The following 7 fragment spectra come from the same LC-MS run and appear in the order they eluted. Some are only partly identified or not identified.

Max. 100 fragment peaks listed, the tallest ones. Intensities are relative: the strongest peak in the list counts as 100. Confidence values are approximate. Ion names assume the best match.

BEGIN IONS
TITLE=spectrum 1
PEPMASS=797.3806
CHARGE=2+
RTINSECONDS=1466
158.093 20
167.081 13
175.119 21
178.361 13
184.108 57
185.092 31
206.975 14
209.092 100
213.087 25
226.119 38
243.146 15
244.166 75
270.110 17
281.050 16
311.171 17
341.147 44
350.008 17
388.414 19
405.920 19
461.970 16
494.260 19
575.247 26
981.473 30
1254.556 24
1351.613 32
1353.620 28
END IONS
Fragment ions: 244.166 y(2), 341.147 int. PDQ, 226.119 b(2)-NH3, 1351.613 y(12), 981.473 y(8), 575.247 int. PDQFS, 1254.556 y(11), 494.260 y(4), 270.110 int. PDG, 243.146 b(2)
Hits:
- NKPDGTPDQFSYPK - 0.90
PTMs: none | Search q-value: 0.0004 | Order not shown by the fragments: N1-K2, D4-T6, P7-F10, S11-Y12, P13-K14

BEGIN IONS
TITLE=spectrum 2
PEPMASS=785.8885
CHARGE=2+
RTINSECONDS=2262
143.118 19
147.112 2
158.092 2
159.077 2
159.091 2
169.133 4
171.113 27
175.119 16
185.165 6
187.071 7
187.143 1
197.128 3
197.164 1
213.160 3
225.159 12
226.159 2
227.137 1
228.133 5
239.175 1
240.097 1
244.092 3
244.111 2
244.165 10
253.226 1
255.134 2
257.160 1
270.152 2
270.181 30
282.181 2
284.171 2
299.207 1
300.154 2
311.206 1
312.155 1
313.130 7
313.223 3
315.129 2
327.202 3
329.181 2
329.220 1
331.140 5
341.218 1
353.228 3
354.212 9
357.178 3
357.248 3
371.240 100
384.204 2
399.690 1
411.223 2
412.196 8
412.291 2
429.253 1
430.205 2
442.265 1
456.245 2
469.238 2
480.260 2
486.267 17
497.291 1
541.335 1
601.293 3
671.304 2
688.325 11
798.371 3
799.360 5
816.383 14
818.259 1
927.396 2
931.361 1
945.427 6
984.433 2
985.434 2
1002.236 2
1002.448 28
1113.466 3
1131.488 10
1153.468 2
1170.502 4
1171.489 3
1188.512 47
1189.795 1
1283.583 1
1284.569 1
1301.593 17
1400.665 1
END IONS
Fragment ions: 371.240 y(3), 1188.512 y(11), 270.181 b(3), 1002.448 y(9), 171.113 b(2), 143.118 a(2), 1301.593 y(12), 486.267 y(4), 175.119 y(1), 816.383 y(7), 688.325 y(6), 1131.488 y(10), 354.212 y(3)-NH3, 187.071 int. GE, 945.427 y(8), 185.165 int. LV-CO, 799.360 y(7)-NH3, 1170.502 y(11)-H2O, 169.133 int. PV-CO, 197.128 int. PV, 1171.489 y(11)-NH3, 601.293 y(5), 213.160 int. LV, 353.228 y(3)-H2O, 244.092 int. GEG, 798.371 y(7)-H2O, 357.178 int. LGEG, 469.238 y(4)-NH3, 159.077 int. GE-CO, 300.154 int. LGE, 671.304 y(6)-NH3, 315.129 int. GEQ, 984.433 y(9)-H2O, 158.092 y(1)-NH3, 257.160 y(2)-NH3, 1283.583 y(12)-H2O, 1284.569 y(12)-NH3, 1400.665 y(13), 399.690 y(7)-H2O(2+), 312.155 int. DPV
Hits:
- GLVLGEGEQSDDPVR - 0.99
PTMs: none | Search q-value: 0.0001 | Order not shown by the fragments: G1-L2, P13-V14

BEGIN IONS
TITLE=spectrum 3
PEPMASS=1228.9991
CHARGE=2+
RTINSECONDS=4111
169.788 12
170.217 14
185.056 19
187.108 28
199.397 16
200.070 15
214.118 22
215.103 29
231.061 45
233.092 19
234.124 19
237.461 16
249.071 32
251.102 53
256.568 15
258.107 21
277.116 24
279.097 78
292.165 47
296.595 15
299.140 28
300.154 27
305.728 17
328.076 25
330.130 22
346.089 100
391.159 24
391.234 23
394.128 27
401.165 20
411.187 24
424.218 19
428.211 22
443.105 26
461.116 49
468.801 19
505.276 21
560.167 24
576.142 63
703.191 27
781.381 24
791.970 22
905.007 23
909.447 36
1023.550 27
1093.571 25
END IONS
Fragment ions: 346.089 int. DDD, 461.116 int. DDDD, 292.165 b(2), 231.061 y(2)-H2O, 909.447 b(7), 249.071 y(2), 300.154 int. LAD, 394.128 y(3)-H2O, 1093.571 b(9), 391.159 int. NFE, 781.381 b(6), 391.234 b(3), 428.211 int. QLAD, 330.130 int. DVD, 505.276 b(4), 401.165 int. ADVD
Hits:
- YKVNFEQLADVDDDDDYYDD - 0.90
PTMs: none | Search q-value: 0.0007 | Order not shown by the fragments: Y1-K2, F5-E6, L8-A9, D10-Y18

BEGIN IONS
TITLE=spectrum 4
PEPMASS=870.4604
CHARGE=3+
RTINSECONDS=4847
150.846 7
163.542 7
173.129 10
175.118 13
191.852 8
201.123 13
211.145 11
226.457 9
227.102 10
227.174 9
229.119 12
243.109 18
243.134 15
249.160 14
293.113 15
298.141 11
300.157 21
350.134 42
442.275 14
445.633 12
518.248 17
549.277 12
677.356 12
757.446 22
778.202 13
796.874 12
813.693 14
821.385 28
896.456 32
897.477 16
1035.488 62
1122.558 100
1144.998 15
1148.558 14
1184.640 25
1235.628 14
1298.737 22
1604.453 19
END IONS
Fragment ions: 1122.558 y(10), 1035.488 b(11), 896.456 y(8), 821.385 b(9), 1184.640 y(22)(2+), 518.248 b(11)(2+), 1148.558 b(12), 1235.628 y(11), 175.118 y(1), 201.123 int. DI-CO, 229.119 int. DI, 549.277 y(5), 298.141 int. PEA, 211.145 int. LP, 227.102 int. PE, 227.174 int. IL
Hits:
- LAGHAAANDVDILLLPEAYIGGYPR - 0.90
PTMs: none | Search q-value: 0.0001 | Order not shown by the fragments: L1-G3, H4-D9, V10-D11, P16-E17, A18-I20, G21-P24

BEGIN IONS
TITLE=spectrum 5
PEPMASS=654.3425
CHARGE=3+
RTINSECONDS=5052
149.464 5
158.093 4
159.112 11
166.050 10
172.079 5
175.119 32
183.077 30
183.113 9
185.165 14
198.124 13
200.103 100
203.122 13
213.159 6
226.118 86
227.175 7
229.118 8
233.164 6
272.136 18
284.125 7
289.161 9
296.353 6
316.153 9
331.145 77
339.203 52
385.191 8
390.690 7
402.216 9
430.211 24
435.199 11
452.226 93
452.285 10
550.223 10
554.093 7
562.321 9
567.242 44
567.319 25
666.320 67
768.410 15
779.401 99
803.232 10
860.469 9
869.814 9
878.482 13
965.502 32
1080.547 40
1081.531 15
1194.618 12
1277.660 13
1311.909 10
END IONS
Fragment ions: 200.103 b(2), 779.401 y(6), 452.226 y(3), 226.118 int. PQ, 331.145 b(3), 666.320 y(5), 339.203 int. PQL, 567.242 y(4), 1080.547 y(9), 175.119 y(1), 965.502 y(8), 183.077 b(2)-NH3, 430.211 b(4), 272.136 y(2)-NH3, 768.410 b(7), 185.165 int. VL-CO, 198.124 int. PQ-CO, 878.482 y(7), 435.199 y(3)-NH3, 452.285 int. PQLL, 550.223 y(4)-NH3, 402.216 a(4), 289.161 y(2), 860.469 y(7)-H2O, 316.153 int. LDS, 229.118 int. LD, 284.125 y(4)(2+), 227.175 int. LL, 213.159 int. VL, 158.093 y(1)-NH3
Hits:
- AQMVPQLLDSVLVDYNR - 0.99
PTMs: none | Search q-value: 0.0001 | Order not shown by the fragments: A1-Q2, P5-L7

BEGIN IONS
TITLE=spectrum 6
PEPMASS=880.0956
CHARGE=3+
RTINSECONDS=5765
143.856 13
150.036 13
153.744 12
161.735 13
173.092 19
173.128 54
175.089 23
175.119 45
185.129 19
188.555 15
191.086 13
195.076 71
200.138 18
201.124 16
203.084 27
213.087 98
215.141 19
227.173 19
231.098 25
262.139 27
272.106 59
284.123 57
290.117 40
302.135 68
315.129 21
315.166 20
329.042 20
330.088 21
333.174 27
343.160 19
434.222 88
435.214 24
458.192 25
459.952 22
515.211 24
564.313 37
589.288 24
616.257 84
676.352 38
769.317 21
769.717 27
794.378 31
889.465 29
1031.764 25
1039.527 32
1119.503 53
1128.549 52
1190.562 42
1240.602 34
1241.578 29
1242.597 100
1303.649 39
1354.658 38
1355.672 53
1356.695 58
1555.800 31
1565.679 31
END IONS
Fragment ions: 213.087 b(2)-H2O, 434.222 y(4), 616.257 b(6), 302.135 b(3), 284.123 b(3)-H2O, 1119.503 y(10), 1190.562 y(11), 1303.649 y(12), 676.352 y(6), 889.465 y(8), 262.139 y(2), 333.174 y(3), 231.098 b(2), 458.192 int. DNVE, 315.129 int. AEN, 315.166 y(3)-H2O, 343.160 int. NVE
Hits:
- (+42.01)-STAENATSYAALILADDNVEITADK - 0.90
PTMs: acetylation on the N-terminus | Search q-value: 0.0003 | Order not shown by the fragments: S1-T2, E4-A6, T7-I13, N18-V19, E20-I21, D24-K25

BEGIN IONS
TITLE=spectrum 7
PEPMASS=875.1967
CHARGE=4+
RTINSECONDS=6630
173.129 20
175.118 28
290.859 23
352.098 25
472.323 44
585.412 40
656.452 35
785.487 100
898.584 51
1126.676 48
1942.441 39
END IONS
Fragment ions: 785.487 y(7), 898.584 y(8), 1126.676 y(10), 472.323 y(4), 585.412 y(5), 656.452 y(6), 175.118 y(1)
Hits:
- LAGGYALSYLDDEGDSVSITTDQDLLEAIIIAR - 0.60

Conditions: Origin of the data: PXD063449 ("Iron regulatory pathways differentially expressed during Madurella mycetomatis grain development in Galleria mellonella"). Organism of origin: Madurella mycetomatis. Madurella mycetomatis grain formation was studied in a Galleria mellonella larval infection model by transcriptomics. Experimental condition: strain: MM55; material: mycelia; treatment: iron limitation; time: 7 days; medium: iron-deplete yeast nitrogen base with glucose and glutamine, pH 6.5; extract: SDS lysate, FASP tryptic digest. Proteins were proteolysed with trypsin. The measurements used Q Exactive as the mass spectrometer and HCD for fragmentation.